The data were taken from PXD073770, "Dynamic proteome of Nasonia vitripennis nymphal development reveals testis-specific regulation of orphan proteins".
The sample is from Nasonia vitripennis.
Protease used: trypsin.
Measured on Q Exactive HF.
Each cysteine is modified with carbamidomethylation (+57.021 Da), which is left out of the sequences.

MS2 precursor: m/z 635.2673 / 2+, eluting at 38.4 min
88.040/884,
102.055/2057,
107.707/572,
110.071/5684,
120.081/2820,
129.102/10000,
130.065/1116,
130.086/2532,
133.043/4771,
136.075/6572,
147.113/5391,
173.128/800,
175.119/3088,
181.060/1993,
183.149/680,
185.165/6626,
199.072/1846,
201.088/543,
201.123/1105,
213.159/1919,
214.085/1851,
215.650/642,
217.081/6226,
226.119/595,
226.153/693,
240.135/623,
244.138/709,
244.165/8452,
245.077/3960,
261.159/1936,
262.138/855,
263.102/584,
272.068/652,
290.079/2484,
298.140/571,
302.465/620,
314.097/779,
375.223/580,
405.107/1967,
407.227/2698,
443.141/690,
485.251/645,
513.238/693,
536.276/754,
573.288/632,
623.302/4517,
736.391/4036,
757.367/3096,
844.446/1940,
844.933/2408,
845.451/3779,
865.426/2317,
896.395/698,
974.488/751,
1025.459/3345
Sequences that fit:
1. DECELSEYPK - 0.99
Elemental formula: C53H80N12O22S; Calculated mass: 1268.5231 Da; Precursor mass error: -2.4 ppm; Share of listed intensity explained: 60%; Bond coverage: 8 of 9; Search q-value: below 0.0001; Protein's organism: Nasonia vitripennis; Observed mass: 1268.520 Da; Stretches of unproven order: D1-E2
Assigned peaks: 129.102 = y1-H2O | 244.165 = y2 | 136.075 = imm Y | 217.081 = a2 | 147.113 = y1 | 133.043 = imm C(cam) | 623.302 = y5 | 736.391 = y6 | 245.077 = b2 | 1025.459 = y8 | 407.227 = y3 | 130.086 = y1-NH3 | 290.079 = int. EC | 865.426 = y7 | 102.055 = imm E | 405.107 = b3 | 201.123 = int. LS | 88.040 = a1 | 173.128 = int. LS-CO | 536.276 = y4 | 226.153 = y2-H2O | 513.238 = y8++ | 272.068 = int. EC-H2O